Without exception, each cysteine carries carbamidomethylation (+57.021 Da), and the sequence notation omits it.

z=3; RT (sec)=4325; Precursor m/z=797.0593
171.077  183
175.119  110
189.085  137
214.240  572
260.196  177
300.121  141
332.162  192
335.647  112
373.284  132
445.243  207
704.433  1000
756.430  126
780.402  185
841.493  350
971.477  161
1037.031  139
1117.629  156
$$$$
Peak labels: [(260.196, "y2 +LK"), (373.284, "y3 +L"), (704.433, "y6 +PSF"), (841.493, "y7 +H"), (1117.629, "y9 +YL"), (189.085, "b2 +ST"), (171.077, "b2-H2O"), (300.121, "b3-H2O"), (332.162, "int. PSF"), (445.243, "int. PSFL")]
What it could be:
1) STECGKEGLYM[Oxidation]YLHPSFLLK - 90%
PTMs: oxidation on M11 | Molecular formula: C108H165N25O32S2 | Theoretical neutral mass: 2388.1494 Da | Matched intensity: 66% | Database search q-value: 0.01 | Source protein: VWFA domain-containing protein (DPMN_143807, A0A9D4JKC9) | Species: Dreissena polymorpha | Neutral mass: 2388.156 Da | Order not shown by the fragments: S1-T2, E3-M11, Y12-L13, P15-F17, L19-K20

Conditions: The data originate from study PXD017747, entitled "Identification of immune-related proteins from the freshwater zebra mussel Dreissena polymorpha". Sample species: Dreissena polymorpha. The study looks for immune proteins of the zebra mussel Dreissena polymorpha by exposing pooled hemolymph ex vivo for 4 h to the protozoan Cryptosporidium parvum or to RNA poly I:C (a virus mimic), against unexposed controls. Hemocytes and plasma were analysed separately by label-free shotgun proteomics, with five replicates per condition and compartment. Digestion: trypsin. Instrument used: Q Exactive HF.